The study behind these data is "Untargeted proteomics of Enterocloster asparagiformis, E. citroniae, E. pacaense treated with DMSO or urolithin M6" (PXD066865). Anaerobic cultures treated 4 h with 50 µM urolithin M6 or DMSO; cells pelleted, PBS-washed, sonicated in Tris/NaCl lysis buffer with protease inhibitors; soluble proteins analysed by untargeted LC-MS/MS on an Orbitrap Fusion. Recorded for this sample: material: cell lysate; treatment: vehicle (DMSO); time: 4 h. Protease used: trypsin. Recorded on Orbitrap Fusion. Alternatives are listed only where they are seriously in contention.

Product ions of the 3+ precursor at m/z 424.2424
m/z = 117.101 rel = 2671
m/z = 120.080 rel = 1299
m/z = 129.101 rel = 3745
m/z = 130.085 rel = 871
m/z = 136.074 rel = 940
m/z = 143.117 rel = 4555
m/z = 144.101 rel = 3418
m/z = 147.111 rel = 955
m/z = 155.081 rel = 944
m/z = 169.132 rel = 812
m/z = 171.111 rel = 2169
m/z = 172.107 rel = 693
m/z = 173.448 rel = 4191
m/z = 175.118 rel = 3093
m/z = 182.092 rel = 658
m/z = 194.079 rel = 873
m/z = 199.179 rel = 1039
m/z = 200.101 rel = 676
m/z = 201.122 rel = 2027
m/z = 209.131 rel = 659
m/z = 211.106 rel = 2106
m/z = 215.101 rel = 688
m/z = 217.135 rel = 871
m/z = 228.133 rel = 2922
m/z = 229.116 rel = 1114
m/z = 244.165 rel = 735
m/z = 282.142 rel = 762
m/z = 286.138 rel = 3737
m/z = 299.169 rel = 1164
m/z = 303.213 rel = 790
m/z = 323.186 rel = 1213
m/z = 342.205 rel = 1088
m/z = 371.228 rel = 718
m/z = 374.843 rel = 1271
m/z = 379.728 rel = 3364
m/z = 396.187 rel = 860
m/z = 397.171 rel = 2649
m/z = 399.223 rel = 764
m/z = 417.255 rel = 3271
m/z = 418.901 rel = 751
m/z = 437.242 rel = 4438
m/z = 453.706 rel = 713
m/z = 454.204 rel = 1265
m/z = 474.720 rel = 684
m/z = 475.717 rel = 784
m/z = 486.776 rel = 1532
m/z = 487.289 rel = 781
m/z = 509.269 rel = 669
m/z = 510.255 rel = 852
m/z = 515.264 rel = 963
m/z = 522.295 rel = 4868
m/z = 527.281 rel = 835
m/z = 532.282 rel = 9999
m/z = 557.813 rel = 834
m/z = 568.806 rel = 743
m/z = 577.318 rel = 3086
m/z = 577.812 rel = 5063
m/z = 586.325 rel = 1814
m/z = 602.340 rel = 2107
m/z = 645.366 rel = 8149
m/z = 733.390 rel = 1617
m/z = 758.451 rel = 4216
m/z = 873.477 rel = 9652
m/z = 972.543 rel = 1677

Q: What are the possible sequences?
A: VQAVDLIDNKR
Confidence: 99%

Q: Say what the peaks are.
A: 143.117 internal AV-CO | 171.111 internal AV | 172.107 internal QA-CO | 175.118 y1 | 200.101 internal QA | 201.122 internal DL-CO | 209.131 y3^2 | 211.106 b2-NH3 | 215.101 internal VD | 228.133 b2 | 229.116 internal DL | 282.142 b3-NH3 | 286.138 internal AVD | 299.169 b3 | 303.213 y2 | 323.186 y5^2 | 379.728 y6^2 | 399.223 internal AVDL | 417.255 y3 | 437.242 y7^2 | 486.776 y8^2 | 522.295 y9^2 | 532.282 y4 | 577.318 y10-H2O^2 | 577.812 y10-NH3^2 | 586.325 y10^2 | 645.366 y5 | 758.451 y6 | 873.477 y7 | 972.543 y8

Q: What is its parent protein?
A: 4Fe-4S binding domain protein (CLOSTASPAR_01226, C0CW72, [Clostridium] asparagiforme), residues 455 to 465.

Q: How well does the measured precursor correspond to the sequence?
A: The calculated m/z is 424.2420, so the error is +1.0 ppm.

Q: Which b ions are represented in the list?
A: b2 and b3.

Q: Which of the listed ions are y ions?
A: y1, y2, y3, y4, y5, y6, y7, y8, y9 and y10.